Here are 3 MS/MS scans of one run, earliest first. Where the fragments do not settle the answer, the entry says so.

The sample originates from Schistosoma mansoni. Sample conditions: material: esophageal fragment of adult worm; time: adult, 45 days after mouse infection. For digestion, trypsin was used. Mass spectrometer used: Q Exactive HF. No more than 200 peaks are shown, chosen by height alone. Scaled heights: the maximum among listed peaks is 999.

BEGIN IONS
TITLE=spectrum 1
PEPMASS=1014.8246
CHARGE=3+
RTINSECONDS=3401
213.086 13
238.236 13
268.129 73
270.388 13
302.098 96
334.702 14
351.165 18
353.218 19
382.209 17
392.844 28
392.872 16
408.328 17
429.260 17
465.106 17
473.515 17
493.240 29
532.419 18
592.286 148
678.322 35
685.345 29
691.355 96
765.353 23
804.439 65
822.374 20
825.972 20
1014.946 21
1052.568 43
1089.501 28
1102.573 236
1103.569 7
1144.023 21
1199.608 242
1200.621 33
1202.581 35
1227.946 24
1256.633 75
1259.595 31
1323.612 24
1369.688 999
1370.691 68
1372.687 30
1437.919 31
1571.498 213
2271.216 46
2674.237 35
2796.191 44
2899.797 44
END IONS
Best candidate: DGELGPP[Oxidation]GPQGQSGPP[Oxidation]GLP[Oxidation]GPP[Oxidation]GQIVSMQAR [25%]; another sequence or form [75%]
Identified fragments:
1369.688,y13
1199.608,y11
1102.573,y10
592.286,y5
302.098,b3
691.355,y6
1256.633,y12
268.129,int GPP[Oxidation]
1370.691,y13 isotope
804.439,y7
1200.621,y11 isotope
685.345,y13(2+)
493.240,int PP[Oxidation]GPQ
1103.569,y10 isotope

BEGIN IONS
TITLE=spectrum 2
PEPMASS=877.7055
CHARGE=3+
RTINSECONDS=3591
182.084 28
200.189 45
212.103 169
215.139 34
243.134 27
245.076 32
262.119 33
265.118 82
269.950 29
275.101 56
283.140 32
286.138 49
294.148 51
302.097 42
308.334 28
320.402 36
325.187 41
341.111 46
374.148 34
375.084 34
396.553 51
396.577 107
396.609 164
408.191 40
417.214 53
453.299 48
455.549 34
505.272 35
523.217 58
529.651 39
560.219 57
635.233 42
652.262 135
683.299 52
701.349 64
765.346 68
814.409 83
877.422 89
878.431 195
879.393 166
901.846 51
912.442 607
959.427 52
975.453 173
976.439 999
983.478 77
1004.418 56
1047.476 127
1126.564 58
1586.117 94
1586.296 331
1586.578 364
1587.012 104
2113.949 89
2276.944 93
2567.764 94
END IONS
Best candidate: EYGLDAC[Carbamidomethyl]NVGDEGGFAPNIQ[Deamidated]DNM[Oxidation]K [85%]; another sequence or form [15%]
Identified fragments:
976.439,y8
912.442,y8-CH4SO
879.393,y7
652.262,y5
1047.476,y9
265.118,a2
983.478,y9-CH4SO
765.346,y6
701.349,y6-CH4SO
523.217,y4
275.101,b2-H2O
1004.418,b9-H2O
683.299,int PNIQ[Deamidated]DN
294.148,y2
286.138,int GLD
302.097,int GDE
635.233,y5-NH3
325.187,int PNI
408.191,y3
374.148,int C[Carbamidomethyl]NV
262.119,int GGF
283.140,int APN

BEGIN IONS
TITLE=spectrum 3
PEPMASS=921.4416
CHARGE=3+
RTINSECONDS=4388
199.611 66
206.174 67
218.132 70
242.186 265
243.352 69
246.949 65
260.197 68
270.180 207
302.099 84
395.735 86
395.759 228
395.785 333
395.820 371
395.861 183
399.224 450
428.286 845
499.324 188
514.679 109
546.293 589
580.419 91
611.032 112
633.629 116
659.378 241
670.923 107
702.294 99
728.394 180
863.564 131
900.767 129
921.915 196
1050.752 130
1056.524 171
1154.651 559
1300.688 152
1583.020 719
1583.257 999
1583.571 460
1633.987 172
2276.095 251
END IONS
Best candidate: [Carbamidomethyl]-IVEFLQEDGEVSAMTGDGVNDAPALK [40%]; another sequence or form [60%]
Identified fragments:
428.286,y4
546.293,b4
399.224,b3
242.186,a2
659.378,b5
270.180,b2
499.324,y5
728.394,y7
1056.524,y11
302.099,int EDG
260.197,y2